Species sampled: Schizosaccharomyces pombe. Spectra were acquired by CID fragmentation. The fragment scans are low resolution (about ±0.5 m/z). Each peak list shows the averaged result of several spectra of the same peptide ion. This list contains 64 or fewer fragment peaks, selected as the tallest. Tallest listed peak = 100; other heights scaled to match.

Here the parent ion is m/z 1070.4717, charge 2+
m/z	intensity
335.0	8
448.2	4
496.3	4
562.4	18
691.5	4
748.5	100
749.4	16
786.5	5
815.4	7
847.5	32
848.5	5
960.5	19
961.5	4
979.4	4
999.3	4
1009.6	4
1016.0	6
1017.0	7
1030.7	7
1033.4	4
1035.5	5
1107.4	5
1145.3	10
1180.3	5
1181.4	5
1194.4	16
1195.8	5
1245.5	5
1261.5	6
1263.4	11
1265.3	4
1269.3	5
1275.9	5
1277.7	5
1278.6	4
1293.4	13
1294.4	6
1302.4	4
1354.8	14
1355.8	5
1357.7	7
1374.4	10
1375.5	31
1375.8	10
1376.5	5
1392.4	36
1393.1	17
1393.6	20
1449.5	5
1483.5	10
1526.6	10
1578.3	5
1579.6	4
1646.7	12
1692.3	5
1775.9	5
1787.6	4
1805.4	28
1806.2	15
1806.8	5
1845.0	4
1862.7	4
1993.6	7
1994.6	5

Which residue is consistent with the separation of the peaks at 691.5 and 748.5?
The residue matching the gap of 57.0 is glycine (G), residue mass 57.0.

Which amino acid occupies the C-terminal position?
K = lysine.

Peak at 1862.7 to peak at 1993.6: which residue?
That is a gap of 130.9, so it matches methionine (M) (residue mass 131.0).

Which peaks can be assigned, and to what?
335.0 = y3 | 448.2 = y4 | 562.4 = y5 | 691.5 = y6 | 748.5 = y7 | 847.5 = y8 | 960.5 = y9 | 1107.4 = y10 | 1194.4 = y11 | 1354.8 = y12 | 1483.5 = y13 | 1646.7 = y14 | 1775.9 = y15 | 1033.4 = b8 | 1180.3 = b9 | 1293.4 = b10 | 1392.4 = b11 | 1449.5 = b12 | 1805.4 = b15 | 1862.7 = b16 | 1993.6 = b17 | 1374.4 = b11-H2O | 1375.5 = b11-NH3 | 1787.6 = b15-H2O | 749.4 = y7 M+1 | 848.5 = y8 M+1 | 961.5 = y9 M+1 | 1294.4 = b10 M+1 | 1355.8 = y12 M+1 | 1994.6 = b17 M+1

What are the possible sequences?
NSYEYEC[Carbamidomethyl]SFLVGENIGMK
Confidence: 99%

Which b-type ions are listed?
b8, b9, b10, b11, b12, b15, b16 and b17.

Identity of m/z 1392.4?
You are looking at b11 at m/z 1392.4, which corresponds to the first 11 residues (NSYEYECSFLV), charge 1+.

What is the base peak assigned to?
m/z 748.5, ion y7, the last 7 residues (GENIGMK), charge 1+.

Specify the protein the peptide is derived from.
Elongation factor 3 (tef3, O94489), residues 815 to 832.